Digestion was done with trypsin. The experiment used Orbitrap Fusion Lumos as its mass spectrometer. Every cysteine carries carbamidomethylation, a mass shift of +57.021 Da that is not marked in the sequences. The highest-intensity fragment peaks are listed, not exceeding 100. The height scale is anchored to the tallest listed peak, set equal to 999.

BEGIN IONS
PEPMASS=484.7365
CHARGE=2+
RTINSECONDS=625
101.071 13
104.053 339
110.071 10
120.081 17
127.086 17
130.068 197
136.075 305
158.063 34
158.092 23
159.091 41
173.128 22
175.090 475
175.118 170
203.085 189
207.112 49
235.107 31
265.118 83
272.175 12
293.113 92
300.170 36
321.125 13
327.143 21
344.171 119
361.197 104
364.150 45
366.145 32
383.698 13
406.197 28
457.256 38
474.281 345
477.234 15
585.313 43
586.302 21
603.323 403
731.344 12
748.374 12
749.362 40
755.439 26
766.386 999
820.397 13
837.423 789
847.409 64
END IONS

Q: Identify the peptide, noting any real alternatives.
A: MAYELWR
Confidence: confident, 99%

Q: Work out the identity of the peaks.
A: 175.118 is y1, 361.197 is y2, 474.281 is y3, 603.323 is y4, 766.386 is y5, 383.698 is y5(2+), 837.423 is y6, 203.085 is b2, 366.145 is b3, 158.092 is y1-17, 344.171 is y2-17, 457.256 is y3-17, 585.313 is y4-18, 586.302 is y4-17, 748.374 is y5-18, 749.362 is y5-17, 820.397 is y6-17, 175.090 is a2, 207.112 is AY-28 internal, 235.107 is AY internal, 265.118 is YE-28 internal, 272.175 is LW-28 internal, 293.113 is YE internal, 300.170 is LW internal, 364.150 is AYE internal, 406.197 is YEL internal, 477.234 is AYEL internal, 104.053 is M immonium, 136.075 is Y immonium, 159.091 is W immonium

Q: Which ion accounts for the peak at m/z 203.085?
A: m/z 203.085 corresponds to b2, i.e. the first 2 residues (MA), charge 1+.

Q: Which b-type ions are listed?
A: b2 and b3.